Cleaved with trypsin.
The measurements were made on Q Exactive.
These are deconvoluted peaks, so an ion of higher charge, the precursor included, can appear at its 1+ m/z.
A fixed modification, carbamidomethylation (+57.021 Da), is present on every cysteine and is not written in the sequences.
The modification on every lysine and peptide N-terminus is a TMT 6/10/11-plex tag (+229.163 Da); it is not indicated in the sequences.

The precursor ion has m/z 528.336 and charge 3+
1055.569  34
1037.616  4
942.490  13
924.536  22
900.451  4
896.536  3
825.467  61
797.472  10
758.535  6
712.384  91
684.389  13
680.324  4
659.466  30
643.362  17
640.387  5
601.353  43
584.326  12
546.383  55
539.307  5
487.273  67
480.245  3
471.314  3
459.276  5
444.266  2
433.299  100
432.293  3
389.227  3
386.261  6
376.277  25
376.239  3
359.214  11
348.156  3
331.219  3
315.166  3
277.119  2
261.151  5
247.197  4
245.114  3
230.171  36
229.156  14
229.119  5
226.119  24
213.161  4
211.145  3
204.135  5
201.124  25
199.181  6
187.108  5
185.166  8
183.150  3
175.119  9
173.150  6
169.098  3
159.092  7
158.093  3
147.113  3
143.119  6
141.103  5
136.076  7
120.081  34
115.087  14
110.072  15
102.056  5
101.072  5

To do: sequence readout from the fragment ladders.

For the precursor at m/z 528.336 in charge state 3+, the neutral mass is 1581.986 Da.

Starting from water plus a proton (19.018), the y series reads from the C-terminus:
y1 376.277: +357.259 = K(+229.16)
y2 433.299: +57.022 = G
y3 546.383: +113.084 = L/I
y4 659.466: +113.083 = L/I
y5 758.535: +99.069 = V
Whole peptide (MH+) minus the last y ion: 824.46 = an open gap

b ladder, starting at 1.007 for a proton, read from the N-terminus:
b1 359.214: +358.207 = E with the terminal +229.16
b2 487.273: +128.059 = Q
b3 584.326: +97.053 = P
b4 712.384: +128.058 = Q
b5 825.467: +113.083 = L/I
b6 924.536: +99.069 = V
b7 1037.616: +113.080 = L/I
(MH+ - H2O) less the final b ion: 527.37 = an open gap

We match the spectrum to EQPQLVILGK, calculated mass 1581.986 Da. These steps cannot tell L from I.

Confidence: 99%
Assigned peaks: 433.299 is y2, 712.384 is b4, 487.273 is b2, 825.467 is b5, 546.383 is y3, 230.171 is intact tag, 659.466 is y4, 376.277 is y1, 226.119 is internal QP, 924.536 is b6, 684.389 is a4, 584.326 is b3, 359.214 is b1, 797.472 is a5, 185.166 is internal LV-CO, 758.535 is y5, 459.276 is a2, 102.056 is imm(E), 101.072 is imm(Q), 213.161 is internal LV, 1037.616 is b7, 331.219 is a1